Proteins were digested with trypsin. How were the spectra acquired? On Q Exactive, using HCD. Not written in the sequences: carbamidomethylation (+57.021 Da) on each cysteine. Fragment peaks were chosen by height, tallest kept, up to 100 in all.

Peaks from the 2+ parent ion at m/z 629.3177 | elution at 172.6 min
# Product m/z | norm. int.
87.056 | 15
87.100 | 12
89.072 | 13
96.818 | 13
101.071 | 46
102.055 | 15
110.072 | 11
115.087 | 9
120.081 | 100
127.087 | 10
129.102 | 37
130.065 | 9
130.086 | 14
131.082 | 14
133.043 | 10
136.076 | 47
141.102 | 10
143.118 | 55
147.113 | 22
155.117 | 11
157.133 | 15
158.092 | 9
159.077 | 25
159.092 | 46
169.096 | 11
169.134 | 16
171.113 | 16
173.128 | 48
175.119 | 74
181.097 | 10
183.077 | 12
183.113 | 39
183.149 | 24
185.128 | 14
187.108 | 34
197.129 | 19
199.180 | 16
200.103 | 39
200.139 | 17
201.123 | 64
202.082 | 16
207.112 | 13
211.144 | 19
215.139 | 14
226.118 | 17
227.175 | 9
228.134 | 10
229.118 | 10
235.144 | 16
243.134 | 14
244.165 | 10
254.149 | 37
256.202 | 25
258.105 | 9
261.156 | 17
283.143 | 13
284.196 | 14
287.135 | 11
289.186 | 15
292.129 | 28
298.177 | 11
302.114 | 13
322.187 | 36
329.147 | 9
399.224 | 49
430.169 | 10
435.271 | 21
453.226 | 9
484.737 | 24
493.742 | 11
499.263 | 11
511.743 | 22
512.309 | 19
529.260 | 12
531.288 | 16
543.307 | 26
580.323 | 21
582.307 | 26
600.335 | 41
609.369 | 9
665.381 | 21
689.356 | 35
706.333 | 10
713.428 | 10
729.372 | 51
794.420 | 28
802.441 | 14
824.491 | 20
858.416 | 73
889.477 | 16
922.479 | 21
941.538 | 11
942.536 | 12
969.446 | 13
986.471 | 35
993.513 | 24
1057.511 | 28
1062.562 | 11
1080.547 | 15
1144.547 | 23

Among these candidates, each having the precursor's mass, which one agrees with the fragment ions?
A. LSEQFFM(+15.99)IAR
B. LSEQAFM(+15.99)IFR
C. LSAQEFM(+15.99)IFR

LSAQEFM(+15.99)IFR, choice C. Per candidate, the matched b and y ions number 5 for A, 9 for B and 12 for C.

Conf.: high
Peak labels:
- 175.119: y1
- 322.187: y2
- 435.271: y3
- 582.307: y4
- 729.372: y5
- 858.416: y6
- 986.471: y7
- 493.742: y7 2+
- 1057.511: y8
- 1144.547: y9
- 201.123: b2
- 529.260: b5
- 158.092: y1-NH3
- 665.381: y5-CH4SO
- 794.420: y6-CH4SO
- 922.479: y7-CH4SO
- 969.446: y7-NH3
- 484.737: y7-H2O 2+
- 993.513: y8-CH4SO
- 1080.547: y9-CH4SO
- 183.113: b2-H2O
- 254.149: b3-H2O
- 173.128: a2
- 244.165: a3
- 287.135: int SAQ
- 329.147: int AQE
- 101.071: imm Q
- 102.055: imm E
- 120.081: imm F